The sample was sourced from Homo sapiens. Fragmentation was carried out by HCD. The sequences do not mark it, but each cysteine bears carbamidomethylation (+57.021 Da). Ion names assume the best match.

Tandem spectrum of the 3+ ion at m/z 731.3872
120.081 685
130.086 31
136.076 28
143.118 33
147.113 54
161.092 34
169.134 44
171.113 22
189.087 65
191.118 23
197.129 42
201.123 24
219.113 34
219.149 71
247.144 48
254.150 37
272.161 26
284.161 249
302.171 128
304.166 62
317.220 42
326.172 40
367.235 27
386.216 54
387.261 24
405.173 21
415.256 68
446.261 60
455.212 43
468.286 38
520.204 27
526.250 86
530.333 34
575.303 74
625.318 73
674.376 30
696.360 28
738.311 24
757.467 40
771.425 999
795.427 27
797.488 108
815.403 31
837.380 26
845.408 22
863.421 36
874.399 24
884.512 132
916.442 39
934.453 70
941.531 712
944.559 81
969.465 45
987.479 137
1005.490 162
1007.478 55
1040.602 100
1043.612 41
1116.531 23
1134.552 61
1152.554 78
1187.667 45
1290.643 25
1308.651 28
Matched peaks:
| m/z | ion |
|---|---|
| 120.081 | Imm-F |
| 130.086 | y(1)-NH3 |
| 143.118 | GL-CO internal |
| 147.113 | y(1) |
| 161.092 | a(2) |
| 169.134 | PV-CO internal |
| 171.113 | GL internal |
| 189.087 | b(2) |
| 191.118 | FA-CO internal |
| 197.129 | PV internal |
| 201.123 | SI internal |
| 219.113 | FA internal |
| 219.149 | FV-CO internal |
| 247.144 | FV internal |
| 284.161 | b(3)-H2O |
| 302.171 | b(3) |
| 304.166 | FVG internal |
| 317.220 | y(3) |
| 326.172 | PVE internal |
| 367.235 | VGLP internal |
| 386.216 | y(7) 2+ |
| 387.261 | a(4) |
| 415.256 | b(4) |
| 446.261 | y(4) |
| 455.212 | PVEE internal |
| 468.286 | b(5)-H2O |
| 526.250 | PVEEA internal |
| 575.303 | y(5) |
| 625.318 | PVEEAV internal |
| 674.376 | y(6) |
| 771.425 | y(7) |
| 845.408 | b(8)-H2O |
| 863.421 | b(8) |
| 884.512 | y(8) |
| 916.442 | b(9)-H2O |
| 934.453 | b(9) |
| 941.531 | y(9) |
| 987.479 | b(10)-H2O |
| 1005.490 | b(10) |
| 1040.602 | y(10) |
| 1134.552 | b(11)-H2O |
| 1152.554 | b(11) |
| 1187.667 | y(11) |
| 1290.643 | b(13)-H2O |
| 1308.651 | b(13) |
Assignment: TSIIADDFAAFVGLPVEEAVK [99%]
Mods: none; Elemental formula: C101H158N22O32; Precursor error: -0.7 ppm; Explained intensity: 87%; Cleavages seen: 15 of 20; Organism: Homo sapiens; Neutral mass: 2191.140 Da; Stretches of unproven order: T1-S2, A5-F8, A19-V20